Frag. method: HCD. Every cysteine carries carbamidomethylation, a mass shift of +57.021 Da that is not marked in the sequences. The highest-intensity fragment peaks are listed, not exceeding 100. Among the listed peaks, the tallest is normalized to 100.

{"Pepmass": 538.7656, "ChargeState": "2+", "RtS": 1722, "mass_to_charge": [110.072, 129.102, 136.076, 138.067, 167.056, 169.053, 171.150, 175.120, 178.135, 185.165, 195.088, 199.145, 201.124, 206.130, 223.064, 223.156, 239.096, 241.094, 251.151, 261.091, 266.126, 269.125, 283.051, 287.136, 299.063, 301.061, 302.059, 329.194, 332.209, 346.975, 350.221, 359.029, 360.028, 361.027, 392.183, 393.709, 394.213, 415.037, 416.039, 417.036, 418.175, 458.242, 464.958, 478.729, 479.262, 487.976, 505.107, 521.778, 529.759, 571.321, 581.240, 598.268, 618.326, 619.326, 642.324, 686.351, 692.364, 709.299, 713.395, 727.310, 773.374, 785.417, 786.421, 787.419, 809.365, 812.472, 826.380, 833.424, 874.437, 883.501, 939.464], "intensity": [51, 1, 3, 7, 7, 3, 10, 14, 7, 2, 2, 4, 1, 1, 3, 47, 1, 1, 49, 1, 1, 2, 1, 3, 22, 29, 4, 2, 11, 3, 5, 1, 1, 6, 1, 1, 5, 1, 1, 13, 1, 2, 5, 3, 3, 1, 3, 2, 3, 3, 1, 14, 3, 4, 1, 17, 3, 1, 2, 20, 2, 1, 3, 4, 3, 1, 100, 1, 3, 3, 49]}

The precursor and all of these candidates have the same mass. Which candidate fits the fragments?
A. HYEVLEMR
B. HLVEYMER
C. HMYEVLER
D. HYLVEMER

(B)
The b and y ion matches total 3 for A, 10 for B, 3 for C and 4 for D.

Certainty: confident
Interpreted peaks:
* 110.07 = H immonium
* 136.08 = Y immonium
* 175.12 = y(1)
* 223.16 = a(2)
* 251.15 = b(2)
* 261.09 = int ME
* 287.14 = y(2)-NH3
* 332.21 = b(3)-H2O
* 350.22 = b(3)
* 392.18 = int VEY
* 418.18 = y(3)-NH3
* 479.26 = b(4)
* 529.76 = p-H2O++
* 581.24 = y(4)-NH3
* 598.27 = y(4)
* 642.32 = b(5)
* 709.30 = y(5)-H2O
* 727.31 = y(5)
* 773.37 = b(6)
* 826.38 = y(6)
* 939.46 = y(7)